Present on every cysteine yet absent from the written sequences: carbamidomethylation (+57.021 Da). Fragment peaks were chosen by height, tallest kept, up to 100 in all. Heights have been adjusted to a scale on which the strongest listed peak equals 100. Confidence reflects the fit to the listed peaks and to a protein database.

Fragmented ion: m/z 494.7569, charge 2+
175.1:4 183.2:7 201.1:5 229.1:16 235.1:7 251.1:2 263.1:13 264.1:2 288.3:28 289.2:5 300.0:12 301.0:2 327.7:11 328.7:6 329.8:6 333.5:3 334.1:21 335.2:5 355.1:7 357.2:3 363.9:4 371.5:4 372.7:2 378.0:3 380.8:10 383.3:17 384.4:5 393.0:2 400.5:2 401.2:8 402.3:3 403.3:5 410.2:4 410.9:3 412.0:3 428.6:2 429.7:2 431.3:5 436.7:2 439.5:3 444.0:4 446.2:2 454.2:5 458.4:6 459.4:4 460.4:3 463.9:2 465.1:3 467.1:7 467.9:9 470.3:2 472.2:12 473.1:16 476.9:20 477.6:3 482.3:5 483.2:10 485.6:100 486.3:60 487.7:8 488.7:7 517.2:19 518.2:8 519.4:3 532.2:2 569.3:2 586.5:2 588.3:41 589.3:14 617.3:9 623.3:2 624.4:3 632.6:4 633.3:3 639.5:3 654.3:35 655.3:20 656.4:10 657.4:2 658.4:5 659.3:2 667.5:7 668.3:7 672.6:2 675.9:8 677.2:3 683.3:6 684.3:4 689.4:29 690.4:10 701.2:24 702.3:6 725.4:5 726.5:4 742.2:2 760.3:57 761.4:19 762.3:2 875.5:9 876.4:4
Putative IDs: {"LDATANDIR": "99%"}
Modified residues: none
Formula: C40H69N13O16
Precursor mass error: +0.7 ppm
Share of listed intensity explained: 50%
Cleavages seen: 8 of 8
Species: Ceratopteris richardii
Order not fixed by the main ion series: none
Assignments: {"175.1": "y1", "201.1": "a2", "229.1": "b2", "288.3": "y2", "300.0": "b3", "380.8": "y7 2+", "383.3": "b4-H2O", "384.4": "b4-H2O isotope", "401.2": "b4", "402.3": "b4 isotope", "403.3": "y3", "454.2": "b5-H2O", "472.2": "b5", "485.6": "precursor-H2O 2+", "517.2": "y4", "518.2": "y4 isotope", "588.3": "y5", "589.3": "y5 isotope", "683.3": "b7-H2O", "689.4": "y6", "690.4": "y6 isotope", "701.2": "b7", "702.3": "b7 isotope", "760.3": "y7", "761.4": "y7 isotope", "875.5": "y8", "876.4": "y8 isotope"}

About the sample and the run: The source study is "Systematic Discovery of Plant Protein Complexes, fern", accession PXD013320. The sample was sourced from Ceratopteris richardii. The sample: run type: fraction series; material: frond extract; extract: native extract, size exclusion chromatography. Digestion of the proteins employed trypsin. Data acquired on Orbitrap Fusion. Fragments were measured at unit resolution, so match them within 0.5 m/z.